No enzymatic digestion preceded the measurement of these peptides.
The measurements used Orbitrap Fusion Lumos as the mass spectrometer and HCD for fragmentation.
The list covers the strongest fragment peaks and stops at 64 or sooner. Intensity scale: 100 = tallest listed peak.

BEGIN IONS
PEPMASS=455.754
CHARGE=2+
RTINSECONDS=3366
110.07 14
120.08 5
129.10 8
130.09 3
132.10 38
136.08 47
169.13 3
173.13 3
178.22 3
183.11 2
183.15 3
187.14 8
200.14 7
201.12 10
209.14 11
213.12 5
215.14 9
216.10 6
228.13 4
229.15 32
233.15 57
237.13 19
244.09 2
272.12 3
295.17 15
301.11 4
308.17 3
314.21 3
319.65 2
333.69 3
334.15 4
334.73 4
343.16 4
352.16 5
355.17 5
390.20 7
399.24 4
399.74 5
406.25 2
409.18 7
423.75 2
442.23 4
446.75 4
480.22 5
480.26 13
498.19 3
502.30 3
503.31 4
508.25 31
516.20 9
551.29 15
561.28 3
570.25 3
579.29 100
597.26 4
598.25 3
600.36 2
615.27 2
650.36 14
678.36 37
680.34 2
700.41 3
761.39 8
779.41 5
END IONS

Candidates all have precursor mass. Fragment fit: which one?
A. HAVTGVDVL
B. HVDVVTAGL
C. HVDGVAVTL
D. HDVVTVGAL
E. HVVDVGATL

Option C, HVDGVAVTL. A count of matched b and y ions gives 5 for A, 5 for B, 10 for C, 4 for D and 6 for E.

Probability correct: 99%
Labelled peaks: b6 579.29, y2 233.15, y1 132.10, b7 678.36, b5 508.25, b2 237.13, a6 551.29, a7 650.36, H immonium 110.07, a5 480.26, a2 209.14, internal VT 201.12, y2-H2O 215.14, b8-H2O 761.39, b4 409.18, b8²⁺ 390.20, b8 779.41, b3 352.16, b3-H2O 334.15, internal GVA 228.13, internal DGVA 343.16, precursor-H2O²⁺ 446.75, y3-H2O 314.21, internal VT-CO 173.13, internal VDG 272.12, b6-H2O 561.28, internal VT-H2O 183.11